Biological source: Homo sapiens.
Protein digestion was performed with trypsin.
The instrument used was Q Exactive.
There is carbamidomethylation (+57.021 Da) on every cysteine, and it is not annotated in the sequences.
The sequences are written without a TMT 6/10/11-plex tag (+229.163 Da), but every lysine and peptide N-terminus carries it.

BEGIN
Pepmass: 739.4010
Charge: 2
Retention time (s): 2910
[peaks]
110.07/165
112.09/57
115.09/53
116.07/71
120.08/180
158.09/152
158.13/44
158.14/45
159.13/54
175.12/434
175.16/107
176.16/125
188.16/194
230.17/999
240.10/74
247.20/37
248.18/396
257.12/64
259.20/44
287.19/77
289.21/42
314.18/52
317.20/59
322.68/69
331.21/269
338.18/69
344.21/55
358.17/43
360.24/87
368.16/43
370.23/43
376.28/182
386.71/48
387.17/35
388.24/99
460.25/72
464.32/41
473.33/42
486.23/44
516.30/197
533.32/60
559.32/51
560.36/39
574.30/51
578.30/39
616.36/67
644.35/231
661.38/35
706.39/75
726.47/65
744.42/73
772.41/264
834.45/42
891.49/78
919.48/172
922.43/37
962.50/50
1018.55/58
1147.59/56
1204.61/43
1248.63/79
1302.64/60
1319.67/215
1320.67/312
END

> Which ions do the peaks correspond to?
y1 +R	175.12
y3 +GV	331.21
y4 +E	460.25
y5 +V	559.32
y6 +F	706.39
y7 +Q	834.45
y8 +Q	962.50
b1 +G	287.19
b2 +T	388.24
b3 +Q	516.30
b4 +Q	644.35
b5 +Q	772.41
b6 +F	919.48
b7 +V	1018.55
b8 +E	1147.59
b9 +G	1204.61
y1-NH3	158.09
y3-NH3	314.18
b2-H2O	370.23
a1	259.20
a2	360.24
a4	616.36
a5	744.42
a6	891.49
int. TQQ	358.17
int. TQQQ	486.23
imm R-NH3	112.09
imm F	120.08
cleaved tag	230.17

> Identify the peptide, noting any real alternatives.
GTQQQFVEGVR
Reliability: very high

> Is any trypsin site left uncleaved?
No site was missed.